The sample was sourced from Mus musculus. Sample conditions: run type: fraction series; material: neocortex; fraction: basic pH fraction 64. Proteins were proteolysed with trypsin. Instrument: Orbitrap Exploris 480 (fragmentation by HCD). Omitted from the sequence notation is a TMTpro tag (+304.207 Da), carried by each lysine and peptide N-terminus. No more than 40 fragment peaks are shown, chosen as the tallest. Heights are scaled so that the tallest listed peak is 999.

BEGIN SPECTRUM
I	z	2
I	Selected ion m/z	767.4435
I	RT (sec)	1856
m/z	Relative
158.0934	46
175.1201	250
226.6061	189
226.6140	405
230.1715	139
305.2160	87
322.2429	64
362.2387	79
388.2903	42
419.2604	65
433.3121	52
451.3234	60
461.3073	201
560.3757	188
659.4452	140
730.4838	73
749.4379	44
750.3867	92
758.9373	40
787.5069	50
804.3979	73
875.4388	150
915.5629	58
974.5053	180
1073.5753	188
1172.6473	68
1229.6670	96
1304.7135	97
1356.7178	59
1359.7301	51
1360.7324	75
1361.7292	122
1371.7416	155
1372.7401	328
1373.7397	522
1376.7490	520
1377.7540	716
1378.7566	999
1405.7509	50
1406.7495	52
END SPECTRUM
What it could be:
1. GVVVAGQSQTGAR, 99%
Modified residues: only the fixed ones; Molecular formula: C58[13C]7H113N19[15N]2O21; Explained intensity: 27%; Cleavages seen: 8 of 12; Protein: Ataxin-1-like (Atxn1l, P0C7T6); Protein positions: 48-60; Species: Mus musculus; Measured neutral mass: 1532.872 Da
Marked peaks: y1+ = 175.1201, b2+ = 461.3073, b3+ = 560.3757, y11+ = 1073.5753, y10+ = 974.5053, y9+ = 875.4388, b4+ = 659.4452, tag ion = 305.2160, b1+ = 362.2387, y8+ = 804.3979, b5+ = 730.4838, y12+ = 1172.6473, b7+ = 915.5629, a2+ = 433.3121, b6+ = 787.5069, y1-NH3+ = 158.0934